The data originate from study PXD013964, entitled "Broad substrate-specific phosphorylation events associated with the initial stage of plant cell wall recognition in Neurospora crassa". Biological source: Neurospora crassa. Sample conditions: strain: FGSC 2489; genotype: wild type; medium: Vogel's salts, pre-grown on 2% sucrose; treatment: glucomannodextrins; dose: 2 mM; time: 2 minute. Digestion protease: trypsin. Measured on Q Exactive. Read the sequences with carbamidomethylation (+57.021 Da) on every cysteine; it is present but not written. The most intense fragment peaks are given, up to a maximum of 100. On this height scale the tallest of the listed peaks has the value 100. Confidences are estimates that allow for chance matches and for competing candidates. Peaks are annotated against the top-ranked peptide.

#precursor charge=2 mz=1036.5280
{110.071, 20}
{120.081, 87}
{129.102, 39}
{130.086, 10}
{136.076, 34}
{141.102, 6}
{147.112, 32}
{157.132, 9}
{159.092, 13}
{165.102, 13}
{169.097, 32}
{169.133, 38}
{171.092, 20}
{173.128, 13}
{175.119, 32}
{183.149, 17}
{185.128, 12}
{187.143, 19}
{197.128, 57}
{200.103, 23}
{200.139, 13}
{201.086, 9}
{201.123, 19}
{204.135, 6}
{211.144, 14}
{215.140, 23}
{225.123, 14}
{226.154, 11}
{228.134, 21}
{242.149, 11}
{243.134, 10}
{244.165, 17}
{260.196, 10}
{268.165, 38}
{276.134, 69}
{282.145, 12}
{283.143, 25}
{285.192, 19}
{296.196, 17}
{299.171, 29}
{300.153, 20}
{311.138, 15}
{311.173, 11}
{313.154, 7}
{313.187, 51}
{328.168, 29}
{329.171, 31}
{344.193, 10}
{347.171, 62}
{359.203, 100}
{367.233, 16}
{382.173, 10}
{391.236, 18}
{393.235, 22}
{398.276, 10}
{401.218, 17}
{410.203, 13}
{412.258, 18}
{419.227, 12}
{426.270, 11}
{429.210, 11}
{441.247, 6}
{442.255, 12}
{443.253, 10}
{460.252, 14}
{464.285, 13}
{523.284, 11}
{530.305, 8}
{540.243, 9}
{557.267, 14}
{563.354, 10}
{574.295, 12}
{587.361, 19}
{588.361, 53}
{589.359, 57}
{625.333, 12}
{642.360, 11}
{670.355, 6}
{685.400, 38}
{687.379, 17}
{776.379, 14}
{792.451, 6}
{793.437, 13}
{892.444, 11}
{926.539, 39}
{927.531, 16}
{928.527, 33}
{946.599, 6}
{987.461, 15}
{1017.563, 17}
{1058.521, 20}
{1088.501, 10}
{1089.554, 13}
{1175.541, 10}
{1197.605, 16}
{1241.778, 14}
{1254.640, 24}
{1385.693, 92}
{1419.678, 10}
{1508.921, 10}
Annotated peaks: 175.119 -> y1 +R, 359.203 -> y3 +PS, 987.461 -> y9, 1088.501 -> y10 +T, 1175.541 -> y11 +S, 1385.693 -> y13 +PI, 276.134 -> b2 +FQ, 347.171 -> b3 +A, 460.252 -> b4 +L, 574.295 -> b5 +N, 687.379 -> b6 +I, 557.267 -> b5-NH3, 670.355 -> b6-NH3, 299.171 -> internal ALN, 313.187 -> internal QAL, 120.081 -> F immonium
Best hit: FQALNIPISTPSEISDPSR
Assignment confidence: 90%
Not ruled out: none
PTMs: none; Elemental formula: C91H146N24O31; Calculated monoisotopic mass: 2071.0586 Da; Precursor mass error: -8.3 ppm; Protein: Small ribosomal subunit protein bS1m (mrp51, A7UWX2); Location: 111-129; Observed mass: 2071.041 Da; Order taken from the database: F1-Q2, P7-I8, P11-D16, P17-S18